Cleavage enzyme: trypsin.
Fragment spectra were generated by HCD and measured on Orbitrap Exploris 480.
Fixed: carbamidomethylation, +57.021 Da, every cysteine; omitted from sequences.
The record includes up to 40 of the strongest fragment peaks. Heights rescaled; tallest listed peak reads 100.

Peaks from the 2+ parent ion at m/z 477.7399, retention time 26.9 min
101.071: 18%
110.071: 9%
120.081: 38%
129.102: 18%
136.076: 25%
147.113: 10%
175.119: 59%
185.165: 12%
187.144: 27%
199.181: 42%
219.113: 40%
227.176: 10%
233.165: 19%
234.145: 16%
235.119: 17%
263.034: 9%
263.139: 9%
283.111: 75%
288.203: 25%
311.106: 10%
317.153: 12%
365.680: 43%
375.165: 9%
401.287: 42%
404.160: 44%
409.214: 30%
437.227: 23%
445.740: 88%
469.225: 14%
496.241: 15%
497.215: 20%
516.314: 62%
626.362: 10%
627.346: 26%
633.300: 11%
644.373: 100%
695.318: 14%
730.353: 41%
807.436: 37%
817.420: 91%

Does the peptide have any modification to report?
Yes, record oxidation on M1.

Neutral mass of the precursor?
Applying (m/z − 1.00728) × 2 yields 953.465 Da.

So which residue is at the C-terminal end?
R, that is, arginine.

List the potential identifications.
M(ox)YQDLIR
How sure: high
Lower-ranked matches: none close

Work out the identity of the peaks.
101.071 is imm(Q), 136.076 is imm(Y), 175.119 is y1+, 283.111 is a2+, 288.203 is y2+, 311.106 is b2+, 375.165 is b3-CH4SO+, 401.287 is y3+, 445.740 is prec-CH4SO++, 469.225 is prec-NH3++, 516.314 is y4+, 626.362 is y5-H2O+, 627.346 is y5-NH3+, 644.373 is y5+, 807.436 is y6+

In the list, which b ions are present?
b2.